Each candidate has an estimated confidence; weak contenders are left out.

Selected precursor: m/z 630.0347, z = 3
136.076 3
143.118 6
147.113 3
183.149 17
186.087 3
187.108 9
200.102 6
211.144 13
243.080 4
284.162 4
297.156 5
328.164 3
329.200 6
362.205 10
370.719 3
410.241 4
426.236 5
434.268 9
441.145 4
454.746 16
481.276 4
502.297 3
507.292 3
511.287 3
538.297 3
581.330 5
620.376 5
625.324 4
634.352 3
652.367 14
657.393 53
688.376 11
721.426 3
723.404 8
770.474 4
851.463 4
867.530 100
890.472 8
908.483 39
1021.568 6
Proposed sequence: SPVSPLAAQGIPLPAQLTK - 0.98
Precursor error: -0.4 ppm | Backbone bonds with an ion: 10 of 18 | Protein: BTB/POZ domain-containing protein KCTD15 (KCTD15, Q96SI1) | Position in protein: 35-53 | Taxon: Homo sapiens | Order taken from the database: S1-V3, S4-L6, P14-T18
Peaks accounted for: 147.11: y1, 183.15: internal-PL-CO, 186.09: internal-QG, 187.11: internal-VS, 200.10: internal-AQ, 211.14: internal-PL, 284.16: b3, 297.16: internal-PAQ, 328.16: internal-AAQG, 329.20: y6^2, 410.24: internal-LPAQ, 434.27: y8^2, 481.28: internal-PLAAQ, 507.29: internal-PLPAQ, 511.29: internal-PAQLT, 538.30: internal-PLAAQG, 581.33: b6, 620.38: internal-PLPAQL, 634.35: b7-H2O, 652.37: b7, 657.39: y6, 723.40: b8, 770.47: y7, 851.46: b9, 867.53: y8, 890.47: b10-H2O, 908.48: b10, 1021.57: b11

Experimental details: The sample analysed here came from Homo sapiens. The sample: strain: U2OS; treatment: hydroxyurea; time: 24 h; extract: His10-SUMO-2 conjugate purification (denaturing). Peptides were produced with trypsin as the protease. MS2 fragmentation method: HCD.